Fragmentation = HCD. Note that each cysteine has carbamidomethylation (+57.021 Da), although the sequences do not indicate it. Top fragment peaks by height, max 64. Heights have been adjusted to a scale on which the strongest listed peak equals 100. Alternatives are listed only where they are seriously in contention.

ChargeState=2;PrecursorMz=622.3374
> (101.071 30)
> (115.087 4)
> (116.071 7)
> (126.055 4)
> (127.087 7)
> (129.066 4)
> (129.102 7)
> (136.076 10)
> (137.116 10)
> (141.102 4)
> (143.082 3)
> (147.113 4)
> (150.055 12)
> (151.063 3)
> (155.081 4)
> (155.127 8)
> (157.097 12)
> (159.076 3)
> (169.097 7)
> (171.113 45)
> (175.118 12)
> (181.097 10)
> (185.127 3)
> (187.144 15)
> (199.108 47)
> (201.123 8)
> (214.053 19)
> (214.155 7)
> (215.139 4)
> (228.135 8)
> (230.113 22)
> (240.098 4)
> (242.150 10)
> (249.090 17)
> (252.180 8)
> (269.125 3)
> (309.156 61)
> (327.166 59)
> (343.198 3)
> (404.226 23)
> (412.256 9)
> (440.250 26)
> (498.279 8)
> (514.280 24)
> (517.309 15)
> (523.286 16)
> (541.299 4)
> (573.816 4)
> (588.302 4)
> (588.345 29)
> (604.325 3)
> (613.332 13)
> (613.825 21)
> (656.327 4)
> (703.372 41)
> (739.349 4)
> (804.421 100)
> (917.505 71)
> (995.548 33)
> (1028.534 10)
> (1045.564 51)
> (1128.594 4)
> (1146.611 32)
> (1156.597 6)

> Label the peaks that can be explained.
y1 +R = 175.118; y3 +TQ = 404.226; y4 +L = 517.309; y5 +A = 588.345; y6 +D = 703.372; y7 +T = 804.421; y8 +L = 917.505; y9 +Q = 1045.564; y9²⁺ = 523.286; y10 +T = 1146.611; b2 +PT = 199.108; b3 +Q = 327.166; b4 +L = 440.250; b5 +T = 541.299; b6 +D = 656.327; y9-NH3 = 1028.534; y9-H2O²⁺ = 514.280; y10-H2O = 1128.594; b2-H2O = 181.097; b3-H2O = 309.156; a2 = 171.113; a4 = 412.256; prec-H2O²⁺ = 613.332; prec-NH3²⁺ = 613.825; AL internal = 185.127; LT-CO internal = 187.144; QL-CO internal = 214.155; LT internal = 215.139; TQ internal = 230.113; QL internal = 242.150; TQL internal = 343.198; immonium Q = 101.071

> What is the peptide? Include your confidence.
PTQLTDALTQR
Reliability: 0.99

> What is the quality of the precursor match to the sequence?
Error in ppm: +2.8 (calculated m/z 622.3357).

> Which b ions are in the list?
b2, b3, b4, b5 and b6.